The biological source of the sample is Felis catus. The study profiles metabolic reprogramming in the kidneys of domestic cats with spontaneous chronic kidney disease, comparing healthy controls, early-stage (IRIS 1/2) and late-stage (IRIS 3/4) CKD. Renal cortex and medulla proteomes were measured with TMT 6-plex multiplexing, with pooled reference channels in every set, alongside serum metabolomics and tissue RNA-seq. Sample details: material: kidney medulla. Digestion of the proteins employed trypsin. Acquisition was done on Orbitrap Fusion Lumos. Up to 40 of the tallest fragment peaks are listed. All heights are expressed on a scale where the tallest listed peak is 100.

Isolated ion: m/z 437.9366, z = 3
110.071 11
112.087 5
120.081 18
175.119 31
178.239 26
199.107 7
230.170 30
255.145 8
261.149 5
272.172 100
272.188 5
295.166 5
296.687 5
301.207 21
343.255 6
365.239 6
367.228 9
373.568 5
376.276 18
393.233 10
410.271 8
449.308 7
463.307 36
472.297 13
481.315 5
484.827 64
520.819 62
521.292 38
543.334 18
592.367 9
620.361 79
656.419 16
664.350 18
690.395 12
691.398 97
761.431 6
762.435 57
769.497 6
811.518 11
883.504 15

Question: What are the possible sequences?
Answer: (tmt)-LEALIRDPR - 0.99

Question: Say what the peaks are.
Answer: y1 at 175.119 | y2 at 272.172 | b1 at 343.255 | b2 at 472.297 | b3 at 543.334 | b4 at 656.419 | b5 at 769.497 | b6++ at 463.307 | b7++ at 520.819 | y2-NH3 at 255.145 | imm(R-NH3) at 112.087 | whole tag at 230.170

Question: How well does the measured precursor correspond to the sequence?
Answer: With a calculated m/z of 437.9364, the error comes to +0.5 ppm.

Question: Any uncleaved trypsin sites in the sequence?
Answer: 1 left uncut: after R6.

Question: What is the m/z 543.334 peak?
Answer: m/z 543.334, ion b3, the first 3 residues (LEA), charge 1+.